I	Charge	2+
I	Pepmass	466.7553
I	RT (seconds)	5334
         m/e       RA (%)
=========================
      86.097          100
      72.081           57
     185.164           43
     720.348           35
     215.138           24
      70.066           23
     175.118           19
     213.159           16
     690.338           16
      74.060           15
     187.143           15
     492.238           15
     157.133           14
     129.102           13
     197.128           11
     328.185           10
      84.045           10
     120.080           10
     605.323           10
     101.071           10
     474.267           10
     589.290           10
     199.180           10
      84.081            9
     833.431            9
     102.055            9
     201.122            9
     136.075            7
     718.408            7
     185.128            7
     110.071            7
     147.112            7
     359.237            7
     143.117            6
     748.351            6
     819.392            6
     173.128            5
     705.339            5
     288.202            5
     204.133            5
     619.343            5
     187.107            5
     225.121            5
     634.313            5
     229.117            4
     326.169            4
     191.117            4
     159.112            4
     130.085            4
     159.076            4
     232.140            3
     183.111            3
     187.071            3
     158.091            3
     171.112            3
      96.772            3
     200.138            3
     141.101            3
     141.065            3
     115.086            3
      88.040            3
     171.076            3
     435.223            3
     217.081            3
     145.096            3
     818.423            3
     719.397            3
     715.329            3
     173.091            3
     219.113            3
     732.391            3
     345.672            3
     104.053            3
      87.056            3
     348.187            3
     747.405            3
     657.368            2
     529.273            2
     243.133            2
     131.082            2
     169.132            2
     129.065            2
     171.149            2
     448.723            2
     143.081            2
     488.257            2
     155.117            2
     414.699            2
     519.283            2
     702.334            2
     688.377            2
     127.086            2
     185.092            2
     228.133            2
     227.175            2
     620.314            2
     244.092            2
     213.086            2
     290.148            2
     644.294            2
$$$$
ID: VLDLGSGSGK (prob. 0.99)
PTMs: none
Molecular formula: C39H69N11O15
Calculated monoisotopic mass: 931.4975 Da
Precursor error: -1.5 ppm
Bond coverage: 8 of 9
Neutral mass: 931.496 Da
Residues the ladder does not order: G7-S8
Peak assignments: 86.097 immonium L/I, 72.081 immonium V, 185.164 a2, 720.348 y8, 213.159 b2, 492.238 y6, 129.102 y1-18, 328.185 b3, 605.323 y7, 84.081 immonium K-17, 833.431 y9, 201.122 LD-28 internal, 147.112 y1, 143.117 LG-28 internal, 204.133 y2, 187.107 y2-17, 229.117 LD internal, 130.085 y1-17, 171.112 LG internal, 88.040 immonium D, 435.223 y5, 348.187 y4, 702.334 y8-18

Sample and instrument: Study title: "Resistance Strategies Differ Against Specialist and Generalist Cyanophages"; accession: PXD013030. Digest: trypsin. Which instrument and fragmentation? Q Exactive and HCD.